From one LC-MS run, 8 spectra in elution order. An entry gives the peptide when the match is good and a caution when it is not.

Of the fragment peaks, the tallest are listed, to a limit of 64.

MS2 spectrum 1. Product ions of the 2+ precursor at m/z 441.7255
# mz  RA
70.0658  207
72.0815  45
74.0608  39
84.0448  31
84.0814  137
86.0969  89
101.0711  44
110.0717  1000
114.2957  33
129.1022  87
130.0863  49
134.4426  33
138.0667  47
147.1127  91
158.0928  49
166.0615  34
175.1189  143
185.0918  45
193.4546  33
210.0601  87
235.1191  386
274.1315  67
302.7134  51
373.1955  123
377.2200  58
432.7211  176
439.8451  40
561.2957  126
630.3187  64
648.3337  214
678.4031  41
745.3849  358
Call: HPSGEVTR, 0.75
Fragment annotation:
imm(P)	70.0658
imm(V)	72.0815
imm(T)	74.0608
imm(E-18)	84.0448
imm(H)	110.0717
y1-17	158.0928
y1	175.1189
internal-PS	185.0918
b2	235.1191
y7(2+)	373.1955
precursor-18(2+)	432.7211
y5	561.2957
y6-18	630.3187
y6	648.3337
y7	745.3849

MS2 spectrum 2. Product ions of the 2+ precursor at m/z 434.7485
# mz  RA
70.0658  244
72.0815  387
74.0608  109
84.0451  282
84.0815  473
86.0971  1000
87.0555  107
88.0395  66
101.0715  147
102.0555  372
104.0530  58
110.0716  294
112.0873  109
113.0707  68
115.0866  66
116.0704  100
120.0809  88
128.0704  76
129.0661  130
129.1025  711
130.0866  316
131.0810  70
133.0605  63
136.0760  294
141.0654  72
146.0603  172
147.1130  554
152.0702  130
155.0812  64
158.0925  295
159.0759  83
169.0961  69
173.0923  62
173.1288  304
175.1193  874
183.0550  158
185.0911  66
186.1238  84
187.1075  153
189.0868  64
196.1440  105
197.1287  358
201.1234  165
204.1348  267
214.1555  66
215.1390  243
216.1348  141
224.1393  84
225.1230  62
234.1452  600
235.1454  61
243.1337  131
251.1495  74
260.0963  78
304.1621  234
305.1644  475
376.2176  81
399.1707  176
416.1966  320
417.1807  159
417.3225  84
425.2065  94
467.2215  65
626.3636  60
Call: not identified

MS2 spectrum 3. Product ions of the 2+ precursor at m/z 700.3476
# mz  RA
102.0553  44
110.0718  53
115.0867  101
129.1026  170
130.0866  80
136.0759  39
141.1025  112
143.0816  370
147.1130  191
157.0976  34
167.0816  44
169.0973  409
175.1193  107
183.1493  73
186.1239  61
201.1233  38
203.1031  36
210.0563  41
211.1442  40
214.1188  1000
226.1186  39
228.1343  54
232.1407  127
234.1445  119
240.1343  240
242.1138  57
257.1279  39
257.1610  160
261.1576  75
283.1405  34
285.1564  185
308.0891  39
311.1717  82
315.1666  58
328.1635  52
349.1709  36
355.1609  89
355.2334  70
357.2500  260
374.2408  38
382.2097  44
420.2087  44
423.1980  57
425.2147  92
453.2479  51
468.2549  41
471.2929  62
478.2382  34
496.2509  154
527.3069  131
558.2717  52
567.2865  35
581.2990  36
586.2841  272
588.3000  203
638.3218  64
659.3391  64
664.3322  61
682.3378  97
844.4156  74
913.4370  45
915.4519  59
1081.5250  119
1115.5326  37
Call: none found

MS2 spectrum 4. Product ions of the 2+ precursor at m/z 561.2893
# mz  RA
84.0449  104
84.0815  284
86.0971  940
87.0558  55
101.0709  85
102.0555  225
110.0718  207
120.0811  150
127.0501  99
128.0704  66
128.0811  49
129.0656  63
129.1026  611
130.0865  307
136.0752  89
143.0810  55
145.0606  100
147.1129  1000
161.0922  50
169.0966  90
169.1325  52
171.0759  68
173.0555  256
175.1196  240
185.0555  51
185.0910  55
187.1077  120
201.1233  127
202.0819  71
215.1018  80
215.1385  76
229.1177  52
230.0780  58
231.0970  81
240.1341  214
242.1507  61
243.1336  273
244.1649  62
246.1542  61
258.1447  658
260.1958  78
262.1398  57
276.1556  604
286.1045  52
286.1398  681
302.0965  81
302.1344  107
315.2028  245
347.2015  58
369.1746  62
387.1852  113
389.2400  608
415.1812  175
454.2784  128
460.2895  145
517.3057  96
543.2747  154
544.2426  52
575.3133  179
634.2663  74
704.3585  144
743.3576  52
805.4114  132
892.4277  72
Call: unidentified

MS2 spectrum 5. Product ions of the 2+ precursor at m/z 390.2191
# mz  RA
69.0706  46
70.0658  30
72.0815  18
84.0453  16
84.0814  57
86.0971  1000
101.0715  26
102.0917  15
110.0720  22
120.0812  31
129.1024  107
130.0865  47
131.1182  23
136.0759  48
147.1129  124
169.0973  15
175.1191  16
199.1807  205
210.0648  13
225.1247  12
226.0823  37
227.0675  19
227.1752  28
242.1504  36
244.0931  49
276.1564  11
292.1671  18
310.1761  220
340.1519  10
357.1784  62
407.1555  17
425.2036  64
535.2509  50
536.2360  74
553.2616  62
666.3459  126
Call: unassigned

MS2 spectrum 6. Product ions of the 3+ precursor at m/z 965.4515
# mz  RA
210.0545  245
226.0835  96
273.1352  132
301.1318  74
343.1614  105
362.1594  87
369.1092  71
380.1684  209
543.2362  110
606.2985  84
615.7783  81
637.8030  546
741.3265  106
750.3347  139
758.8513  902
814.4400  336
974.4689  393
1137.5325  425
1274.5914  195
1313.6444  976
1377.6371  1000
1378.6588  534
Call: unknown

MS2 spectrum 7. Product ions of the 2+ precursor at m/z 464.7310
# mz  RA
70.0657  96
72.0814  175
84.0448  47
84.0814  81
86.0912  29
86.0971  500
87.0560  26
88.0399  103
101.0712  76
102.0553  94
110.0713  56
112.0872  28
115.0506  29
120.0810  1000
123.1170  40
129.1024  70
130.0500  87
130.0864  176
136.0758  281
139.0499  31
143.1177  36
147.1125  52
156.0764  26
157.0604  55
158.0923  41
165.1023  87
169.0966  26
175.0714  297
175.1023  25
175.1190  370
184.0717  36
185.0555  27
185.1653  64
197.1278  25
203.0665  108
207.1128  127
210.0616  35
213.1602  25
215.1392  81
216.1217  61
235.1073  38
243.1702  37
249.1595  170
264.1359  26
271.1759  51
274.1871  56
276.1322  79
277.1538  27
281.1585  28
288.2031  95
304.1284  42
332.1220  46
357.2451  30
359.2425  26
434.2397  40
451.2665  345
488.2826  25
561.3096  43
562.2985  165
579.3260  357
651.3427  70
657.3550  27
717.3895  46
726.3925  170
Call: DSFQYLR, 0.90
Fragment annotation:
imm(Q-17)	84.0448
imm(L/I)	86.0971
a1	88.0399
imm(Q)	101.0712
imm(R-17)	112.0872
imm(F)	120.0810
imm(Y)	136.0758
y1-17	158.0923
a2	175.0714
y1	175.1190
b2-18	185.0555
b2	203.0665
internal-SF-28	207.1128
internal-SF	235.1073
internal-YL-28	249.1595
y2-17	271.1759
internal-FQ	276.1322
internal-YL	277.1538
y2	288.2031
b3-18	332.1220
y3-17	434.2397
y3	451.2665
y4-17	562.2985
y4	579.3260
y5	726.3925

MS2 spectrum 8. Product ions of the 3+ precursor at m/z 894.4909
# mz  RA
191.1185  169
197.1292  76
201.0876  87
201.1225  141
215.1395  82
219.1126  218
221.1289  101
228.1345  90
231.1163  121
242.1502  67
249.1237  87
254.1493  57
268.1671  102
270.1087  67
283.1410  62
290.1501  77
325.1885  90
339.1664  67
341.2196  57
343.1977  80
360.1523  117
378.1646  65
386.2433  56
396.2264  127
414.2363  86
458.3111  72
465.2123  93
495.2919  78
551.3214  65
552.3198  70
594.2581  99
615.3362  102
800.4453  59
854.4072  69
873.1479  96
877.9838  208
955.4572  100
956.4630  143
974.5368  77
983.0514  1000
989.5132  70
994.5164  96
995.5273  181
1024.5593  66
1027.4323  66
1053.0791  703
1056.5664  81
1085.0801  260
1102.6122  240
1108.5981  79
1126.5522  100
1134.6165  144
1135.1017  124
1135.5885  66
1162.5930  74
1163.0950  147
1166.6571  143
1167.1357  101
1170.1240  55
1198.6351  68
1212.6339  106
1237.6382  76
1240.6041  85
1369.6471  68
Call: ATLGAVGM[Oxidation]PIGVQVAAPPYREEAVLR, 0.90
Fragment annotation:
internal-GAV	228.1345
internal-LGA	242.1502
b3-18	268.1671
b4-18	325.1885
internal-LGAV	341.2196
b4	343.1977
a5	386.2433
b5-18	396.2264
b5	414.2363
y4	458.3111
b6-18	495.2919
b7-18	552.3198
y10(2+)	615.3362
y16(2+)	877.9838
b20-18(2+)	974.5368
y18(2+)	983.0514
y20-64(2+)	1053.0791
y19(2+)	1056.5664
y20(2+)	1085.0801
y21-64(2+)	1102.6122
y21(2+)	1134.6165
y22(2+)	1170.1240
y23(2+)	1198.6351
y10-17	1212.6339

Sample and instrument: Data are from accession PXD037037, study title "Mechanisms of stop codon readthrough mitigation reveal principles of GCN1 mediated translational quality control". Organisms in this study: Caenorhabditis elegans and Homo sapiens. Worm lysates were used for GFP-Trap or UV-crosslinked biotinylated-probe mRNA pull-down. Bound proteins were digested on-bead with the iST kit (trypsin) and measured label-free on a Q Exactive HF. The proteins underwent trypsin digestion. MS2 spectra: HCD, acquired on Q Exactive HF.